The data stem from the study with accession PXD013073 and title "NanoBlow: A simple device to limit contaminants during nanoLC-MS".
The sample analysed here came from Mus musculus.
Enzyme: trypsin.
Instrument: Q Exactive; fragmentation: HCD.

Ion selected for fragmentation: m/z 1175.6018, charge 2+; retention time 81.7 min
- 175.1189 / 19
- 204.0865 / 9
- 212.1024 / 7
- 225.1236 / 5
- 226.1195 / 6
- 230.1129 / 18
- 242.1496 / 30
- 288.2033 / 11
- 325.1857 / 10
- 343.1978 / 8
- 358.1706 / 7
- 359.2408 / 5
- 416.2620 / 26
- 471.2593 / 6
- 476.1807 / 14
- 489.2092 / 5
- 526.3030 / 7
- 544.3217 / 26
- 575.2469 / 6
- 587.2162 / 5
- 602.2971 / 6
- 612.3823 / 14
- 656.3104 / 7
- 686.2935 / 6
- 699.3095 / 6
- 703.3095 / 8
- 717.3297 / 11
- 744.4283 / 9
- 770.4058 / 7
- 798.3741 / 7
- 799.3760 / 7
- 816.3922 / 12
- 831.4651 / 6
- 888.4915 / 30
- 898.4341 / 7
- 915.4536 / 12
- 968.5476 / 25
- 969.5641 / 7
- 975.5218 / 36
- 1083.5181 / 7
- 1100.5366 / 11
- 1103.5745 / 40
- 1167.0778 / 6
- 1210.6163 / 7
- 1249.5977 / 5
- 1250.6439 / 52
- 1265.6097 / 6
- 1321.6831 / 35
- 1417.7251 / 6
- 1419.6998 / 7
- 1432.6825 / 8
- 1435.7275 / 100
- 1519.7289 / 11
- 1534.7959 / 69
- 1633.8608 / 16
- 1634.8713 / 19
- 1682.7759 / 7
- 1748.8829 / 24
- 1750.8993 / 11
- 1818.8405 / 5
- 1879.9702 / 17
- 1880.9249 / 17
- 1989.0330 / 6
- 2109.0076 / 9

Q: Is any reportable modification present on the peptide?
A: Nope.

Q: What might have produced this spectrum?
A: IQTQMDVVNAFQSGSSIQGALR (firm)

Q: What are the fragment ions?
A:
m/z 175.1189: y1
m/z 288.2033: y2
m/z 359.2408: y3
m/z 416.2620: y4
m/z 544.3217: y5
m/z 744.4283: y7
m/z 831.4651: y8
m/z 888.4915: y9
m/z 975.5218: y10
m/z 1103.5745: y11
m/z 1250.6439: y12
m/z 1321.6831: y13
m/z 1435.7275: y14
m/z 1534.7959: y15
m/z 1633.8608: y16
m/z 1748.8829: y17
m/z 2109.0076: y20
m/z 242.1496: b2
m/z 343.1978: b3
m/z 471.2593: b4
m/z 602.2971: b5
m/z 717.3297: b6
m/z 816.3922: b7
m/z 915.4536: b8
m/z 1100.5366: b10
m/z 1519.7289: b14
m/z 1417.7251: y14-H2O
m/z 225.1236: b2-NH3
m/z 325.1857: b3-H2O
m/z 699.3095: b6-H2O
m/z 798.3741: b7-H2O
m/z 799.3760: b7-NH3
m/z 898.4341: b8-NH3
m/z 1083.5181: b10-NH3
m/z 1167.0778: p-NH3^2
m/z 212.1024: int. QT-H2O
m/z 230.1129: int. QT
m/z 358.1706: int. QTQ
m/z 476.1807: int. TQMD
m/z 489.2092: int. QTQM
m/z 1634.8713: y16 iso1